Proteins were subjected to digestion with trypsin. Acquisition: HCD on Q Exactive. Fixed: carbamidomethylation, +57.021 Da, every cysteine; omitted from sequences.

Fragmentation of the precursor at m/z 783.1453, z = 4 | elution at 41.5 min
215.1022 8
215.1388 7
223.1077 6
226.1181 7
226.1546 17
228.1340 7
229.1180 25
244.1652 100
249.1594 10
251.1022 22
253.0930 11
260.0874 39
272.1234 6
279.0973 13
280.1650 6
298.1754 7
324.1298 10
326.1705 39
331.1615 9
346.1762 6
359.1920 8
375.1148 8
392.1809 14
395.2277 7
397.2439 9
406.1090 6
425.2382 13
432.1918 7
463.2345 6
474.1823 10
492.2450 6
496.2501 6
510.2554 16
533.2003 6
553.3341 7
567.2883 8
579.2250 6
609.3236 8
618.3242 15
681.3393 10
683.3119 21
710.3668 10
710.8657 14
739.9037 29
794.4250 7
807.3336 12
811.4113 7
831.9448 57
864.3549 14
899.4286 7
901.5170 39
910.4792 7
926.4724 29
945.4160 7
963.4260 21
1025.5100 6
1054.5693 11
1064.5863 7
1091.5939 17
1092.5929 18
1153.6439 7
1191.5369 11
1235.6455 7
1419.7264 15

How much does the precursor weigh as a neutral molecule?
Computed: 3128.552 Da. Method: (m/z − 1.00728) × 4.

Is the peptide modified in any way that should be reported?
Yes, it is modified: oxidation on M4 and oxidation on M5.

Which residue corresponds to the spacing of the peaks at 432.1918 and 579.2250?
Taking the difference yields 147.0332, in agreement with methionine (M) with oxidation, residue mass 147.0354.

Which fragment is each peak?
244.1652 y2 +PK
359.1920 y3 +D
496.2501 y4 +H
567.2883 y5 +A
926.4724 y8 +PYV
1054.5693 y9 +K
1153.6439 y10 +V
739.9037 y13 2+ +PLD
831.9448 y15 2+ +PS
432.1918 b4
579.2250 b5 +M(ox)
807.3336 b7 +LD
864.3549 b8 +G
963.4260 b9 +V
1191.5369 b11 +ID
226.1546 y2-H2O
811.4113 y7-H2O
899.4286 b9-CH4SO
945.4160 b9-H2O
272.1234 internal DGV
280.1650 internal LPS-H2O
298.1754 internal LPS
324.1298 internal AHD
326.1705 internal PLD
392.1809 internal IDY
395.2277 internal LPSP
425.2382 internal PLDV
510.2554 internal PSPLD
553.3341 internal PLDVK
609.3236 internal PSPLDV
683.3119 internal PYVAHD

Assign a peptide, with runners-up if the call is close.
GVQM(ox)M(ox)LDGVIDYLPSPLDVKPYVAHDPK
Estimated probability: 99%

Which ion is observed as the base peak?
m/z 244.1652 is identified as y2, representing the last 2 residues (PK), charge 1+.

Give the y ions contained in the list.
y2, y3, y4, y5, y8, y9, y10, y13 and y15.

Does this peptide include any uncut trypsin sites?
None.